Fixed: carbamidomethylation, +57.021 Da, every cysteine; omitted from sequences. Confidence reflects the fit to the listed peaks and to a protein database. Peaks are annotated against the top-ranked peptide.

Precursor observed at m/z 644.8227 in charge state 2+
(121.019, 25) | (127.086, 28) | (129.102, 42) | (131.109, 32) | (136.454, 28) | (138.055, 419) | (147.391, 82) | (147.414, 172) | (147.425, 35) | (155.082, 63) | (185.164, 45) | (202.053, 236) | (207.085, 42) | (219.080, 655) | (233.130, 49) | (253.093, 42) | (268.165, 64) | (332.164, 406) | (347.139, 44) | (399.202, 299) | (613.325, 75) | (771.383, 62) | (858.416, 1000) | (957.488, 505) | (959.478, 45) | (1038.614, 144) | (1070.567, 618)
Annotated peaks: 399.202 -> y(3) | 771.383 -> y(6) | 858.416 -> y(7) | 957.488 -> y(8) | 1070.567 -> y(9) | 219.080 -> b(2) | 332.164 -> b(3) | 129.102 -> y(1)-H2O | 155.082 -> b(2)-CH4SO | 268.165 -> b(3)-CH4SO | 253.093 -> internal HD | 347.139 -> internal SMQ
Candidates, best first:
1. AM(ox)LVSMQLHDK, 0.99
PTMs: oxidation on M2
Molecular formula: C54H93N15O17S2
Monoisotopic mass: 1287.6315 Da
Precursor error: -0.5 ppm
Cleavages seen: 5 of 10
Order not shown by the fragments: A1-M2, M6-L8, H9-K11

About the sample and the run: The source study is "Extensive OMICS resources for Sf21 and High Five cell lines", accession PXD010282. The study's record names Spodoptera frugiperda and Trichoplusia ni. Experimental condition: strain: High Five; material: cells; extract: tryptic peptides, high pH reversed-phase prefractionated; method: MaxQuant Andromeda peak list, HCD FTMS. For digestion, trypsin was used. Processing: isotope clusters collapsed and converted to charge 1; other peaks left as measured.